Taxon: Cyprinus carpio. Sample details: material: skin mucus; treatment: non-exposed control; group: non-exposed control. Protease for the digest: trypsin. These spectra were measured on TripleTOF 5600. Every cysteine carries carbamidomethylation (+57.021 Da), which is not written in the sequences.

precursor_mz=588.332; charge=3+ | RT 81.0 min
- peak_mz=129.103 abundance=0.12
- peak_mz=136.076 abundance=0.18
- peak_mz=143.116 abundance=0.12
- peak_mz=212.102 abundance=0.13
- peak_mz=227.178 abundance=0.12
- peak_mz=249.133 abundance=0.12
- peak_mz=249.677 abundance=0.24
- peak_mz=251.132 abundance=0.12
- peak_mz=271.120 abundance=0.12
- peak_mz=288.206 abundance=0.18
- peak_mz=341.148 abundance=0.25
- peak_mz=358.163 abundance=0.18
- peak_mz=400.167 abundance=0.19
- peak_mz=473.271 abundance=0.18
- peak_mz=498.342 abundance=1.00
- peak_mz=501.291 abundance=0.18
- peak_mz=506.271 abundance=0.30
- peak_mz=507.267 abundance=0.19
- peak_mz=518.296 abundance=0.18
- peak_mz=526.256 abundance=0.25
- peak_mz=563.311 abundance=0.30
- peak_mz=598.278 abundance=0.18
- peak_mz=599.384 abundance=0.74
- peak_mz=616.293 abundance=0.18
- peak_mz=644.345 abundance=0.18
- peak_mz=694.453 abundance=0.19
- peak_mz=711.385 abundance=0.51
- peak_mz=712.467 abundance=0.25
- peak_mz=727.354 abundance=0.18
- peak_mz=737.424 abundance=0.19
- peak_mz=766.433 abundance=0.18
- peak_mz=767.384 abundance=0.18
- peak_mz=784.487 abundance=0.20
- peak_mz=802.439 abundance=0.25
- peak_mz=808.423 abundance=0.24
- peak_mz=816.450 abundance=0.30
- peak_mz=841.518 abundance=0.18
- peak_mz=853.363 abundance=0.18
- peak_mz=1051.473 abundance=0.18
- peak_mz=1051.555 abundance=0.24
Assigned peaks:
498.34 y4
599.38 y5
711.39 b6
341.15 int PNE
526.26 b9++
712.47 y6
249.68 y4++
808.42 b7
694.45 y6-H2O
288.21 y2
518.30 y9-NH3++
841.52 y7
212.10 int PN
Ranking:
* VVHFDLPNELTPLLR - confident, 99%
Modifications: none | Molecular formula: C82H131N21O22 | Monoisotopic mass: 1761.9778 Da | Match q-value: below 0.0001